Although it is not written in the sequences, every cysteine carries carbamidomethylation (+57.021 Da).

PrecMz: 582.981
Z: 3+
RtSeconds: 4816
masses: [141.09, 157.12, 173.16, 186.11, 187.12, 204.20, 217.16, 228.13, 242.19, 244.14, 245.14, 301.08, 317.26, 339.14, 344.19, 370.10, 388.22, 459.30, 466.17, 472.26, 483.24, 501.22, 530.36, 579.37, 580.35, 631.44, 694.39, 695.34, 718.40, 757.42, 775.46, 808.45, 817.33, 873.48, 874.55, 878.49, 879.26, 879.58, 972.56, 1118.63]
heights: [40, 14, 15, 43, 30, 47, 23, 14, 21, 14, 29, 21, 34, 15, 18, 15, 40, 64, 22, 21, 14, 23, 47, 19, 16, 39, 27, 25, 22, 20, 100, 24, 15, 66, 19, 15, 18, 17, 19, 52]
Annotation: y2 = 204.20, y3 = 317.26, y5 = 459.30, y6 = 530.36, y7 = 631.44, y8 = 718.40, y9 = 775.46, y12 = 1118.63, y17²⁺ = 817.33, b3 = 186.11, b4 = 301.08, b6 = 501.22, b9 = 873.48, b10 = 972.56, y9-H2O = 757.42, b5-H2O = 370.10, b6-H2O or y15³⁺ = 483.24
Shortlist:
1. GGADSLKPFVGSTAAALGK, 99%
Modified residues: none
Chemical formula: C77H127N21O25
Matched intensity: 56%
Cleavages seen: 13 of 18
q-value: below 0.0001
Protein: Chalcone isomerase domain-containing protein (AB1Y20_016886, A0AB34ICK5)
Protein positions: 81-99
Taxon: Prymnesium parvum

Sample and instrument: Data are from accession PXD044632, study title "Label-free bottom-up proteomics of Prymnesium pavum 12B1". The sample material stems from Prymnesium parvum. Sample conditions: strain: 12B1; material: lyophilized cell pellet; extract: tryptic peptides (urea/SDS lysate). Proteolytic enzyme: trypsin. For these measurements the instrument was Orbitrap Fusion and fragmentation was done by HCD. MS2 resolution: low (0.5 m/z tolerance).